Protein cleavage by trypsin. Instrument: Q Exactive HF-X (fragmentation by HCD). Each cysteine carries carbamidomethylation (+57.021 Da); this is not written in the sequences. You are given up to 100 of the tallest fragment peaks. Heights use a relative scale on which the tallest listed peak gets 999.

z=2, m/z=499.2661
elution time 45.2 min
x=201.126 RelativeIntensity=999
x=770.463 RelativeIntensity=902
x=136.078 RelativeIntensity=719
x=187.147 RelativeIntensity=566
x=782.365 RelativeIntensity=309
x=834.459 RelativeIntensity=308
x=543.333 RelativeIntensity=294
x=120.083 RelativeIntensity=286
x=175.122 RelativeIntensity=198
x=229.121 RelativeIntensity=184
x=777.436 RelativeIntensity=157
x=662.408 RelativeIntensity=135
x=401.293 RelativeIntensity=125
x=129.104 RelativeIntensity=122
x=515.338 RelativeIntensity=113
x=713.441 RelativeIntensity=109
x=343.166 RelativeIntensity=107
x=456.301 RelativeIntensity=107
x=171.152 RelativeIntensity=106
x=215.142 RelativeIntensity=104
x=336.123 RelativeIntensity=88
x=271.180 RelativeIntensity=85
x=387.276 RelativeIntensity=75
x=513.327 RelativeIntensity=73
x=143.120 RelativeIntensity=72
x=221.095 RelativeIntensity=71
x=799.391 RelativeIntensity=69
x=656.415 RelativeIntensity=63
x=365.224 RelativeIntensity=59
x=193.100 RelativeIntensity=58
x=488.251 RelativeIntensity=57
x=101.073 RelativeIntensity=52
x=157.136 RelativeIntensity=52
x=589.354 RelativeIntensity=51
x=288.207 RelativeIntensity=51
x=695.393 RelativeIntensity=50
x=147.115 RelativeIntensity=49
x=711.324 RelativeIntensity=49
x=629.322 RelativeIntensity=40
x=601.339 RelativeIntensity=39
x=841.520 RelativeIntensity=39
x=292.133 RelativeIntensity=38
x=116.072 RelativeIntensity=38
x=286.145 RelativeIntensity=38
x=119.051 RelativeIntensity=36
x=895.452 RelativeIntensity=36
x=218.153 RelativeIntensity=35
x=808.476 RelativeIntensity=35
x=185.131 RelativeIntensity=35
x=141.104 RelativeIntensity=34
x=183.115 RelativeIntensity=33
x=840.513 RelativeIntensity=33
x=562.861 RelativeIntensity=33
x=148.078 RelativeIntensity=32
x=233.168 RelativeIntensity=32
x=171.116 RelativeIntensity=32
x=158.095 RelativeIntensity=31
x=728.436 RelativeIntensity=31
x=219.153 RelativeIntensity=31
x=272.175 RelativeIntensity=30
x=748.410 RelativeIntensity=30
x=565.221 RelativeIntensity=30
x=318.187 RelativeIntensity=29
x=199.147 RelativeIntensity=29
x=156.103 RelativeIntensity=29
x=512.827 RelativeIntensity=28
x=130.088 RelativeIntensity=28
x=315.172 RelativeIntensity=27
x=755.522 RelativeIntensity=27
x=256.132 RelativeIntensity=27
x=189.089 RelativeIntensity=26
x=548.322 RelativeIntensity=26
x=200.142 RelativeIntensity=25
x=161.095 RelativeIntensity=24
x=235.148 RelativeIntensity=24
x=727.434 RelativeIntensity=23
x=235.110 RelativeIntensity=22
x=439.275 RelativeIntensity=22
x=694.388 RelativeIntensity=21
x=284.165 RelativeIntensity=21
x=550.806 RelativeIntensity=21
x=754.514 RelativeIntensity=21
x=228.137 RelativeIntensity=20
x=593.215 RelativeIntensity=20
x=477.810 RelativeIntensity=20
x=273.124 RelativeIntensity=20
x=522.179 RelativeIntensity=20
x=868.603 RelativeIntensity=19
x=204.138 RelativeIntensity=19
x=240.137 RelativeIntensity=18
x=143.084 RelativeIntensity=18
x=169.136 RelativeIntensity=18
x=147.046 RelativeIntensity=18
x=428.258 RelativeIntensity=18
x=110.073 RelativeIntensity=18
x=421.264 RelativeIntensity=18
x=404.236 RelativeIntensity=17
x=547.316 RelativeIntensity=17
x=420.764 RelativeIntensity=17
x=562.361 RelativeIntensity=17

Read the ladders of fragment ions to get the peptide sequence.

Given a precursor m/z of 499.2661 and a charge of 2+, the neutral mass equals 996.518 Da.

y-ion series, C-terminus onward, starting at 19.018 (water plus a proton):
y1 175.122: +156.104 = R
y2 288.207: +113.085 = L/I
y3 387.276: +99.069 = V
y4 515.338: +128.062 = Q
y5 662.408: +147.070 = F
y6 777.436: +115.028 = D
y7 834.459: +57.023 = G
From: last y ion; to: whole peptide (MH+); difference: 163.07 = Y

b ions read from the N-terminal end; the starting point is a proton (1.007):
b2 221.095: +220.088 = a gap that may be G + Y (this step gives no order)
b3 336.123: +115.028 = D

The sequence assigned to this spectrum is YGDFQVLR, and its computed mass is 996.503 Da. The mass differences alone cannot distinguish L from I.

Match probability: 99%
Peak annotations:
y1 175.12
y2 288.21
y3 387.28
y4 515.34
y5 662.41
y6 777.44
y7 834.46
b2 221.10
b3 336.12
y1-NH3 158.10
y2-NH3 271.18
a2 193.10
immonium Q 101.07
immonium F 120.08
immonium Y 136.08